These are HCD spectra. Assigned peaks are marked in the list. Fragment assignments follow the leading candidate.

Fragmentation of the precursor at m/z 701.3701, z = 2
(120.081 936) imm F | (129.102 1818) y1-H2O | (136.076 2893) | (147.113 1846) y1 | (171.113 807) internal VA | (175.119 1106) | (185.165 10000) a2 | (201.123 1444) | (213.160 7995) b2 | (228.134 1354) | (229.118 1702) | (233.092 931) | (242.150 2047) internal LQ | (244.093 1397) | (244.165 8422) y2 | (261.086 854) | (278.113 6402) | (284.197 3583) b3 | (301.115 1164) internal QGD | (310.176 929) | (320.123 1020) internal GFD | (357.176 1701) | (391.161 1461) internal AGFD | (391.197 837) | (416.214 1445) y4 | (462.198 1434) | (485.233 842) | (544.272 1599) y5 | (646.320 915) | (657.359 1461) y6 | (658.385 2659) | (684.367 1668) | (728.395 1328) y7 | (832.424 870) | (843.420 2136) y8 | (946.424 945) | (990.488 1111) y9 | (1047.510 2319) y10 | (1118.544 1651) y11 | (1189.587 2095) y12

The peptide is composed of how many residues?
Residues: 14.

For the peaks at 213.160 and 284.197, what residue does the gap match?
With a residue mass of 71.037, alanine (A) matches the gap of 71.037.

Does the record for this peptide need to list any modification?
No, there is none to report.

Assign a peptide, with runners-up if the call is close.
LVAAGFDALQGDPK (99%)

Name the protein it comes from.
Protein deacetylase HDAC6 (HDAC6, Q9UBN7), residues 340 to 353.

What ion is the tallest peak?
The peak at m/z 185.165 comes from a2, that is, the first 2 residues (LV), charge 1+, minus CO.

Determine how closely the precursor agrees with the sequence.
Referenced to the computed m/z of 701.3723, the error is -3.1 ppm.

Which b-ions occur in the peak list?
b2 and b3.